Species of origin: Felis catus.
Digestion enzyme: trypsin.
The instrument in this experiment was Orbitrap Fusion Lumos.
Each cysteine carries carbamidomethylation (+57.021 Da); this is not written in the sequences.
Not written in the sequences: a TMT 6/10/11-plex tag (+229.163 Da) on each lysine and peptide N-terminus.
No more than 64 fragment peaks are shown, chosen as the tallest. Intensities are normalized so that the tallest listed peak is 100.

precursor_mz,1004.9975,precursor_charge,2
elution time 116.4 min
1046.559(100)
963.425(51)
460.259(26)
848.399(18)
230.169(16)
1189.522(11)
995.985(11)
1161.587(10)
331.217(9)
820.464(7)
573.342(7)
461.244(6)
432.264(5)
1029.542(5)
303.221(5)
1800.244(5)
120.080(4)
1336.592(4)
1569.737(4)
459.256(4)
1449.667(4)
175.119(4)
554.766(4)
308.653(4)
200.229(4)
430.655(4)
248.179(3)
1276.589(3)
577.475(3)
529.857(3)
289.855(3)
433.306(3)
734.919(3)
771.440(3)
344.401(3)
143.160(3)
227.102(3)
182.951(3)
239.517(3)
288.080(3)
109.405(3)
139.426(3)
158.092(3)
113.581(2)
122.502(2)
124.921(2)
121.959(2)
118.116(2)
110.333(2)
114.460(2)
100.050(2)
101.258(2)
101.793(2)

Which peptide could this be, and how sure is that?
TEICDDPEFIVGGATR
P(correct): 99%
Alternatives: nothing close

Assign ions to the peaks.
120.080 imm. F | 158.092 y1-NH3 | 175.119 y1 | 227.102 internal PE | 230.169 intact tag | 303.221 a1 | 331.217 b1 | 432.264 a2 | 460.259 b2 | 461.244 y5 | 573.342 b3 | 820.464 y8 | 848.399 b5 | 963.425 b6 | 995.985 precursor-H2O++ | 1029.542 y10-NH3 | 1046.559 y10 | 1161.587 y11 | 1189.522 b8 | 1336.592 b9 | 1449.667 b10

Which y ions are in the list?
y1, y5, y8, y10 and y11.

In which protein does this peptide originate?
Calpain-2 catalytic subunit (CAPN2, A0ABI7WJN4), residues 79 to 94.

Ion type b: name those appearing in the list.
b1, b2, b3, b5, b6, b8, b9 and b10.

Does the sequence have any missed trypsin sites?
The peptide contains none.